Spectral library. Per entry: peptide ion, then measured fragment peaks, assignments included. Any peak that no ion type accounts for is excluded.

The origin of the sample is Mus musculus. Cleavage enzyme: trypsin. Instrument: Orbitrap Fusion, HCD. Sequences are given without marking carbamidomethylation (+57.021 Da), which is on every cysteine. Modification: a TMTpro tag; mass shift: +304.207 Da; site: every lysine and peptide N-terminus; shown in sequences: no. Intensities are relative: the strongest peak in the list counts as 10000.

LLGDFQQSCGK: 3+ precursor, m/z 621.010
```
101.071   1157 immonium Q
120.081   9912 immonium F
286.141   372 int(LGD)
305.215   1779 cleaved tag
334.692   649 y3++
390.305   590 a1
418.300   3657 b1
433.231   490 y5-H2O++
451.321   5688 y1
508.344   5081 y2
531.384   1774 b2
588.407   788 b3
668.375   2222 y3
703.433   10000 b4
755.406   2031 y4
822.510   797 a5
850.502   1900 b5
866.444   704 y5-NH3
883.470   527 y5
978.559   1397 b6
```
Confidence: 99%

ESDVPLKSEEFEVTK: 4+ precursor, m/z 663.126
```
102.055   554 immonium E
120.081   2567 immonium F
173.129   277 int(VT-CO)
183.113   285 int(VT-H2O)
183.150   1167 int(PL-CO)
189.088   277 int(SE-CO)
201.124   539 int(VT)
211.145   769 int(PL)
217.082   730 int(SE)
249.124   706 int(EF-CO)
276.689   717 y2++
277.119   1195 int(EF)
305.215   1908 cleaved tag
346.125   613 int(SEE)
434.258   1888 b1
451.321   6334 y1
552.369   10000 y2
636.318   9656 b3
643.448   919 int(PLK)
651.438   3071 y3
680.416   287 b7-H2O++
689.417   5068 b7++
707.391   765 a4
732.934   1169 b8++
735.386   8118 b4
762.467   617 y4-H2O
778.430   807 int(KSEE)
780.481   1321 y4
797.455   2343 b9++
859.523   681 int(PLKSE)
861.976   4520 b10++
927.548   679 y5
935.510   1247 b11++
945.525   325 b6
958.065   276 y11++
988.564   962 int(PLKSEE)
1000.031   2594 b12++
1056.596   434 y6
```
Confidence: 99%

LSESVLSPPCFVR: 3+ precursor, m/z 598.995
```
102.055   840 immonium E
120.081   1820 immonium F
173.129   699 int(LS-CO)
175.119   1805 y1
183.114   417 int(LS-H2O)
201.124   989 int(LS)
305.216   2023 cleaved tag
339.674   2086 y5++
388.201   5181 y6++
390.305   707 a1
405.161   1023 int(PCF)
418.301   3059 b1
505.334   1082 b2
581.290   1245 y4
634.376   3323 b3
678.341   6470 y5
693.412   995 a4
703.398   5967 b4-H2O
721.408   8232 b4
758.368   1276 y6-NH3
775.394   10000 y6
792.482   1508 a5
802.465   1908 b5-H2O
820.476   5381 b5
862.427   8486 y7
975.509   3845 y8
1144.592   571 y10-NH3
```
Confidence: 99%

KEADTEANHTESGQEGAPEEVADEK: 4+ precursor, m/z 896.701
```
356.146   8144 int(PEE)
451.322   6529 y1
569.310   3522 b10+++
580.364   5856 y2
610.822   4106 y8++
612.324   3483 b11+++
695.391   7317 y3
734.404   5274 b8++
746.038   5038 b15+++
765.048   7495 b16+++
766.430   10000 y4
802.938   3618 b9++
865.494   3481 y5
1052.614   2928 b4
1182.577   4034 b17++
1220.635   6702 y8
```
Confidence: 99%